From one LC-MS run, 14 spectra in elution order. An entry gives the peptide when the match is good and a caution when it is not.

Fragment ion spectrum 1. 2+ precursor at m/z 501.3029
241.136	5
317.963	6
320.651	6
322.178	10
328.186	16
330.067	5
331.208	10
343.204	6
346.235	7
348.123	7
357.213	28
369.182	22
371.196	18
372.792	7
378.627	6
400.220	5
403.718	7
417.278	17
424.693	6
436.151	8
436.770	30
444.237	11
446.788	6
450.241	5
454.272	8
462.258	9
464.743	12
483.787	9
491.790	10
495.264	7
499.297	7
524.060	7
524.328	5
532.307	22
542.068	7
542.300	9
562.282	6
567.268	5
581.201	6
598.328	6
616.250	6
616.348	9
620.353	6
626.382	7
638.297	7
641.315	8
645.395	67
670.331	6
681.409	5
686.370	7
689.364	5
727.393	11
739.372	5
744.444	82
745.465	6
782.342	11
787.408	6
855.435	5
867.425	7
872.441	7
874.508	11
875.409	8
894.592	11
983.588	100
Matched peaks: 417.278 [y4] | 532.307 [y5 +D] | 645.395 [y6 +L] | 357.213 [b3 +EKV] | 727.393 [b7]
Sequence: EKVLDAAKK 50% or something else 50%

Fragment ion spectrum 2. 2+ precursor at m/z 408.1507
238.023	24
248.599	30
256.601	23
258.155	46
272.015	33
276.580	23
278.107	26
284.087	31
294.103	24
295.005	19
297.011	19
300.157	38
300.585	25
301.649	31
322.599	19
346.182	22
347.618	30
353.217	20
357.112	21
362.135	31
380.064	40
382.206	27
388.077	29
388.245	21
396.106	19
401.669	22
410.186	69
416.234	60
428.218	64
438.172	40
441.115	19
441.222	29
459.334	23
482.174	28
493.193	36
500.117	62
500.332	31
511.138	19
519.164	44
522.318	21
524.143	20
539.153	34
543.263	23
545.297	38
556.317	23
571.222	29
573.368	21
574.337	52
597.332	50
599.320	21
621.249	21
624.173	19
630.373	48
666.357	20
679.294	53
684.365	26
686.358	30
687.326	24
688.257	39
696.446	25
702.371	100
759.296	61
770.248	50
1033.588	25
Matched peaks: none made
Sequence: unknown

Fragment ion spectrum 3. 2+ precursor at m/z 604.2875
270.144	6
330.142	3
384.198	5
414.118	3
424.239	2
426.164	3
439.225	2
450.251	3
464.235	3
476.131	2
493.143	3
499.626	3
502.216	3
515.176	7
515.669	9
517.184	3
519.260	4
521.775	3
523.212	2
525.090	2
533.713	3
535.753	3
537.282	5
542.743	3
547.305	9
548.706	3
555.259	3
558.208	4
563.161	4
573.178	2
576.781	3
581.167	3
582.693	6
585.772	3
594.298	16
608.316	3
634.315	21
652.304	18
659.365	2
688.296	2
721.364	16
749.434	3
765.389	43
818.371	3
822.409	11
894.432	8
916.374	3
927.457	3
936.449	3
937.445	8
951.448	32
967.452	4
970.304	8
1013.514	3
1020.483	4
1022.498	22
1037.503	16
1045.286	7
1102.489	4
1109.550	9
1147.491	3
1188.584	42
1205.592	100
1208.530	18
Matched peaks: none made
Sequence: none found

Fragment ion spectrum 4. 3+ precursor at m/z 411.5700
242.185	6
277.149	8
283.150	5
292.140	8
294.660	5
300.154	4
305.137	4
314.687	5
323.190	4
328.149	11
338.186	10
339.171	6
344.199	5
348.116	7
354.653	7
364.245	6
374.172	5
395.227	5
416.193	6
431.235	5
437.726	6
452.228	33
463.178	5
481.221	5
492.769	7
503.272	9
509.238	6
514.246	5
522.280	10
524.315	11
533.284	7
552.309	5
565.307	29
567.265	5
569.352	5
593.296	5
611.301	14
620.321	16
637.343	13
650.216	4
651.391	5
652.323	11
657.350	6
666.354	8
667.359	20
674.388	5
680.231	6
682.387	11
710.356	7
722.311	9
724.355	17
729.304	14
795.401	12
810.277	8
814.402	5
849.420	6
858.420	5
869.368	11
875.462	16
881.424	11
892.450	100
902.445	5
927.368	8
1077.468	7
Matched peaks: none made
Sequence: no peptide assigned

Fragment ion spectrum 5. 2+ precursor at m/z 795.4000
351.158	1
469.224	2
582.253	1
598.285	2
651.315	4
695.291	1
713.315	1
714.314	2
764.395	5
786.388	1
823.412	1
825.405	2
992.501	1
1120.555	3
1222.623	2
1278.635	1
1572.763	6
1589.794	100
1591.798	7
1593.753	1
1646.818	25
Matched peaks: none made
Sequence: no confident match

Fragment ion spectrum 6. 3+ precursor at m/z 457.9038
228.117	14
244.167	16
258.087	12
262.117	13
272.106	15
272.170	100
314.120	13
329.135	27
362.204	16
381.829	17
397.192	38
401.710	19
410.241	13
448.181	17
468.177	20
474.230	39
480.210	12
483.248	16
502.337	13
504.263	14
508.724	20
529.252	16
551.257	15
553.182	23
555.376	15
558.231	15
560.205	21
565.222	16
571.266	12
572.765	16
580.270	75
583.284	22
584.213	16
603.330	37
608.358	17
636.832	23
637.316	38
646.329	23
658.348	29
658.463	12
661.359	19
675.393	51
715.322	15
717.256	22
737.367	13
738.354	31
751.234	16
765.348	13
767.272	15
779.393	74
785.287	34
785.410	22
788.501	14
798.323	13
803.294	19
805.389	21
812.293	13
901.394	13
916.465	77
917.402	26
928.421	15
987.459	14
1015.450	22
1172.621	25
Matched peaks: 779.393 [y7] | 916.465 [y8 +H] | 580.270 [y10^2 +NE] | 765.348 [b7] | 928.421 [b8 +Y] | 1015.450 [b9 +S] | 571.266 [y10-H2O^2] | 987.459 [a9]
Sequence: VLNEHGDYSPLK 60% or something else 40%

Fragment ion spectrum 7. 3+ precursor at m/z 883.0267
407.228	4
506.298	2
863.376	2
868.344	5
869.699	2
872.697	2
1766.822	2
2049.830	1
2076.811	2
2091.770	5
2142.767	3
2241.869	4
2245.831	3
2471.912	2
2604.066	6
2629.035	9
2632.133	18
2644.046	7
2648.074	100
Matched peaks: none made
Sequence: not identified

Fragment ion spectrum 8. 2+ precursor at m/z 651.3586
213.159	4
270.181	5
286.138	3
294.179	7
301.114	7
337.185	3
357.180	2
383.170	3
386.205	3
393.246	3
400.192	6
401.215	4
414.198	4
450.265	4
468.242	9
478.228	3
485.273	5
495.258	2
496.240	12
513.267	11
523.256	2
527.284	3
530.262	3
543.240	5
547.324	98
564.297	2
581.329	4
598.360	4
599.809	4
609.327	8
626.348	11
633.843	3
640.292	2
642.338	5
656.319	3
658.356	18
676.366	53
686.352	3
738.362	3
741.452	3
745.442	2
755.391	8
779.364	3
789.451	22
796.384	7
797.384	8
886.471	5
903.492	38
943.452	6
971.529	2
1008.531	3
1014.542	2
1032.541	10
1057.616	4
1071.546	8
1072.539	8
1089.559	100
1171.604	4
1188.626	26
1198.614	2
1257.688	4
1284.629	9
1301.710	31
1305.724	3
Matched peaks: 468.242 [y4] | 656.319 [y6 +TS] | 755.391 [y7 +V] | 1188.626 [y11] | 547.324 [b5] | 738.362 [y7-NH3] | 1171.604 [y11-NH3] | 401.215 [b4-H2O] | 1301.710 [prec]
Sequence: IGTFKVTSTGYK 20% or IVDAQSGNAVLSK 5% or something else 75%
Different peptides fit this precursor.

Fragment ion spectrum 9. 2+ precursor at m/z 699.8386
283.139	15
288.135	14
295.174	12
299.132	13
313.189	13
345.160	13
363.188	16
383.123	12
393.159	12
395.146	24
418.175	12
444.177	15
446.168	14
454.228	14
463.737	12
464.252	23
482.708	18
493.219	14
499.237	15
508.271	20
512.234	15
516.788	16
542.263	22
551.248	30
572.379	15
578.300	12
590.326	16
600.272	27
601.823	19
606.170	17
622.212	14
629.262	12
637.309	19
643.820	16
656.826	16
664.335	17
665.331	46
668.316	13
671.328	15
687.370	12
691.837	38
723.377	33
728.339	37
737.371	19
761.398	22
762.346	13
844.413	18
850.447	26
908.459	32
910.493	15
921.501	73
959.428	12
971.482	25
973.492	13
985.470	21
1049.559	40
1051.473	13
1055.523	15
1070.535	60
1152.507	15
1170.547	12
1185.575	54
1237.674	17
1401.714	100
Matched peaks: none made
Sequence: no reliable match

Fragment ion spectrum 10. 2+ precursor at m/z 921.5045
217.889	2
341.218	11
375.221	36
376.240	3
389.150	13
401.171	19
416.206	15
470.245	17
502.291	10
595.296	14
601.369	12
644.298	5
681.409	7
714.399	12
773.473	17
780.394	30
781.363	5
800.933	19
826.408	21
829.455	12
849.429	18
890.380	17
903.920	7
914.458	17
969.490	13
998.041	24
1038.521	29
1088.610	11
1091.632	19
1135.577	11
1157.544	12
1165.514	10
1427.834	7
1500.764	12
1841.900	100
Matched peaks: none made
Sequence: none found

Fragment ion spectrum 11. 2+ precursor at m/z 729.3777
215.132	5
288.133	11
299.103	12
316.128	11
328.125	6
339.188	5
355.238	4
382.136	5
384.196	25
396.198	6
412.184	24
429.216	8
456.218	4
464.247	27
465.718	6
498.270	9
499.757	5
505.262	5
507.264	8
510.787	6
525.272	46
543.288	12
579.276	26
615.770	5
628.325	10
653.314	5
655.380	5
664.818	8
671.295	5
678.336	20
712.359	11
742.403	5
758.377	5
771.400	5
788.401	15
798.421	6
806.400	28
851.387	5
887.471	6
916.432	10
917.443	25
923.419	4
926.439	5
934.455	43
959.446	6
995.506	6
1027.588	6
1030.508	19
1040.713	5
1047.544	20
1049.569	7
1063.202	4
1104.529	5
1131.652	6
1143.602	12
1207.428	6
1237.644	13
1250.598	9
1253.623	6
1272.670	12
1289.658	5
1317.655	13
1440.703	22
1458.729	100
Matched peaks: none made
Sequence: unknown

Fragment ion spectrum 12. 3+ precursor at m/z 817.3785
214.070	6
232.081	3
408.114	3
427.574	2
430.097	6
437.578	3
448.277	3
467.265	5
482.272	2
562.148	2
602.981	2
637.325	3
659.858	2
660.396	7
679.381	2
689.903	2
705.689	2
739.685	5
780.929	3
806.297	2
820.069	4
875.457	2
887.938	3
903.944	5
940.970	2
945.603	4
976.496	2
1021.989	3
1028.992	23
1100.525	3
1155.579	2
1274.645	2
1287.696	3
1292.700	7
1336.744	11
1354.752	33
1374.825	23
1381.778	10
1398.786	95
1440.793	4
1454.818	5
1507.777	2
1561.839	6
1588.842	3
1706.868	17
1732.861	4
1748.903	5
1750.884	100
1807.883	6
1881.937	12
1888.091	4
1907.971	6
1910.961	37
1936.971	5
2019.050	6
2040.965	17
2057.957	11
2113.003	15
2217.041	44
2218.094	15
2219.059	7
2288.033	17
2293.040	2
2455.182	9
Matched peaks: none made
Sequence: unidentified

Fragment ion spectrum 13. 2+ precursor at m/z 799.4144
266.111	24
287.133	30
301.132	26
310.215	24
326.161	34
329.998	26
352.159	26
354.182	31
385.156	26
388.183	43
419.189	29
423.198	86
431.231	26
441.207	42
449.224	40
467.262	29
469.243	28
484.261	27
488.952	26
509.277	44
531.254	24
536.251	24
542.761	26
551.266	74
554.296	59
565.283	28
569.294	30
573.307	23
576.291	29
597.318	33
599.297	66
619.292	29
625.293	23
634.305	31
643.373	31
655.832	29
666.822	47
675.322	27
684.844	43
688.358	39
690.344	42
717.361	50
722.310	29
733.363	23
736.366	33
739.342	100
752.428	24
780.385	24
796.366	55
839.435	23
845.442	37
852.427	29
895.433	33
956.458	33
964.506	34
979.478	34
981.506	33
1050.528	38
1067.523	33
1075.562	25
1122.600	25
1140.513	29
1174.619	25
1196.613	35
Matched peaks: none made
Sequence: not identified

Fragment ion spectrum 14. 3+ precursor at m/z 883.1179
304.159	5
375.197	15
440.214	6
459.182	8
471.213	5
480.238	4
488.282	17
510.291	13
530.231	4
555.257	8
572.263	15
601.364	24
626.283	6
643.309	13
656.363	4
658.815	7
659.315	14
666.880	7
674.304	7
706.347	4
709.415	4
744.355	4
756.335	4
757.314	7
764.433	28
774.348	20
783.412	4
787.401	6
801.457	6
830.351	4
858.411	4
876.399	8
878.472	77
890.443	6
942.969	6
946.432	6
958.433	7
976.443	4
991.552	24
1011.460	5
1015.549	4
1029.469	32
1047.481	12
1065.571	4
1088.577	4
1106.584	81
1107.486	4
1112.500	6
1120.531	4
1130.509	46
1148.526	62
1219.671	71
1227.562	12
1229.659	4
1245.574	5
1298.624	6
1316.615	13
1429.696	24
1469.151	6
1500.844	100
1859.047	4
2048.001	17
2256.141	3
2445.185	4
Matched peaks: none made
Sequence: no peptide assigned
Some peaks fit a peptide that may have been co-isolated: IADNSAAMTTATPAIIDINYILAER (3+, m/z 883.46): 304.159 [y2] | 375.197 [y3] | 488.282 [y4] | 601.364 [y5] | 643.309 [b7] | 764.433 [y6] | 774.348 [b8] | 878.472 [y7] | 976.443 [b10] | 991.552 [y8] | 1047.481 [b11] | 1106.584 [y9] | 1148.526 [b12] | 1219.671 [y10] | 1245.574 [b13] | 1316.615 [b14] | 1429.696 [b15] | 1500.844 [y13] | 2048.001 [b20]

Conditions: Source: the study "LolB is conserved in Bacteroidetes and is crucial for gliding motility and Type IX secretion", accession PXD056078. The sample comes from Flavobacterium johnsoniae. The proteins had been digested by trypsin. The measurements were made on timsTOF Pro.